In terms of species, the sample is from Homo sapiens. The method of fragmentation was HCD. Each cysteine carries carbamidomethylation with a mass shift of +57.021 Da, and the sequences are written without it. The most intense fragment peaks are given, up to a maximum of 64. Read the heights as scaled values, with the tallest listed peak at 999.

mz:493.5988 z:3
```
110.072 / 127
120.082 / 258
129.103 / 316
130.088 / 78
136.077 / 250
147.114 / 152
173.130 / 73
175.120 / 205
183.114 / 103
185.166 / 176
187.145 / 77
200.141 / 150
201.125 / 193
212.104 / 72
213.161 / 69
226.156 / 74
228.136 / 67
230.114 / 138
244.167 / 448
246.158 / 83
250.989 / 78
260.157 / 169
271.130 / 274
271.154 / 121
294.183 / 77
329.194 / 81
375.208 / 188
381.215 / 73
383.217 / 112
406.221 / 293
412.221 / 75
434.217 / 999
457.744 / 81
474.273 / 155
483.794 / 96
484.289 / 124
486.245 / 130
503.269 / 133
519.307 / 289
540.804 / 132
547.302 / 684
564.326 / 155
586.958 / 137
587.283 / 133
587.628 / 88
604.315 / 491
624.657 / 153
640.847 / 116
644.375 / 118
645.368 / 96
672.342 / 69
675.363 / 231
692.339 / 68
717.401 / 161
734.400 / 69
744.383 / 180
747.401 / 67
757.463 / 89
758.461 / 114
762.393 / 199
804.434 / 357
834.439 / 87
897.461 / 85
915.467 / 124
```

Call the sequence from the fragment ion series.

For precursor m/z 493.5988 and charge 3+: neutral mass 1477.775 Da.

y ladder, read from the C-terminal end, beginning with water plus a proton (19.018):
y1 147.114: +128.096 = K
y2 244.167: +97.053 = P
y3 375.208: +131.041 = M
y4 503.269: +128.061 = Q
y5 604.315: +101.046 = T
y6 717.401: +113.086 = L/I
y7 804.434: +87.033 = S
MH+ exceeds the last y ion by 674.35, corresponding to residues not identified by this step

b series | from N-terminus | start H+ (1.007):
b2 271.154: +270.147 = a gap that fits N + R (order open)
b3 434.217: +163.063 = Y
b4 547.302: +113.085 = L/I
b5 675.363: +128.061 = Q
b6 762.393: +87.030 = S

Putting the steps together: [270.147 Da]YLQSLTQMPK. This is not a full sequence. L is written for L/I.

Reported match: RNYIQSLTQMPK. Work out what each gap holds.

RN accounts for the 270.147 gap (calc. 270.144).
Calculated mass 1477.771 Da; observed 1477.775 Da.

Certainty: 99%
Fragment ions:
| m/z | ion |
|---|---|
| 129.103 | y1-H2O |
| 130.088 | y1-NH3 |
| 136.077 | imm(Y) |
| 147.114 | y1 |
| 173.130 | int. SL-CO |
| 183.114 | int. SL-H2O |
| 201.125 | int. SL |
| 212.104 | int. TQ-H2O |
| 226.156 | y2-H2O |
| 230.114 | int. TQ |
| 244.167 | y2 |
| 271.154 | b2 |
| 375.208 | y3 |
| 406.221 | a3 |
| 434.217 | b3 |
| 457.744 | y8-H2O 2+ |
| 486.245 | y4-NH3 |
| 503.269 | y4 |
| 519.307 | a4 |
| 547.302 | b4 |
| 587.283 | y5-NH3 |
| 604.315 | y5 |
| 675.363 | b5 |
| 717.401 | y6 |
| 734.400 | a6 |
| 744.383 | b6-H2O |
| 762.393 | b6 |
| 804.434 | y7 |
| 915.467 | y8-NH3 |